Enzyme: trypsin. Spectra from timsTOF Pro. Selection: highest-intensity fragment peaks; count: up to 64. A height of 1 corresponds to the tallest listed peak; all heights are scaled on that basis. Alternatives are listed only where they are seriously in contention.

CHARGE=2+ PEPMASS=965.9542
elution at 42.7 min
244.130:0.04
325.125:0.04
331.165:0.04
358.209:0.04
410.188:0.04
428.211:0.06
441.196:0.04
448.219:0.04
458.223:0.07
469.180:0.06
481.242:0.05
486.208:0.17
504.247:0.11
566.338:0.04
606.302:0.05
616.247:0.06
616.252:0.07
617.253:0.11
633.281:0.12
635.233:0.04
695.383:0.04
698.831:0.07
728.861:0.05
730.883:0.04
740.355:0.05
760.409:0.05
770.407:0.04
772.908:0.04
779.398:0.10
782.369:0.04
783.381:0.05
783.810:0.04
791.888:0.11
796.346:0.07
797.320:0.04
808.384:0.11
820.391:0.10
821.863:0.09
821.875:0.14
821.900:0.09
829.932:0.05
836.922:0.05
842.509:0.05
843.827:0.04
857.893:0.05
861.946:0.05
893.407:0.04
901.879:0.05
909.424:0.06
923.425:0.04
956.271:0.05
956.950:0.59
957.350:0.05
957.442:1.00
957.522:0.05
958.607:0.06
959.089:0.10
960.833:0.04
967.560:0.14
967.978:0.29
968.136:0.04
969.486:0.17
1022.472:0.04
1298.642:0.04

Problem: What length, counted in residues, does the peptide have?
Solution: The peptide is 17 residues long.

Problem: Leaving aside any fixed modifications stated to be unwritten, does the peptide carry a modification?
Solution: The answer is no.

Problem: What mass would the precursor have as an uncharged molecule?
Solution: The calculation (m/z − 1.00728) × 2 returns 1929.894 Da.

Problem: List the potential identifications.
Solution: QYGHFYLVDTTAMDAAK [confident]

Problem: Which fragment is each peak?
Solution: 469.18 -> b4-NH3, 486.21 -> b4, 606.30 -> y6, 616.25 -> b5-NH3, 633.28 -> b5, 698.83 -> b12++, 783.38 -> y14-NH3++, 791.89 -> y14++, 796.35 -> b6, 808.38 -> y8, 820.39 -> y15++, 821.86 -> b14++, 893.41 -> y16-NH3++, 909.42 -> b7, 923.43 -> y9, 956.95 -> parent-H2O++, 957.44 -> parent-NH3++, 1022.47 -> y10, 1298.64 -> y12

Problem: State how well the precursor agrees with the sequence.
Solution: Calculated m/z 965.9538 implies an error of +0.4 ppm.

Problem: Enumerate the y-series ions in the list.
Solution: y6, y8, y9, y10, y12, y14 and y15.

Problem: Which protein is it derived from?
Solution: Large ribosomal subunit protein uL10 (FSA04_17160, A0A5C6KQS5), residues 19 to 35 (shared; other genes: 2).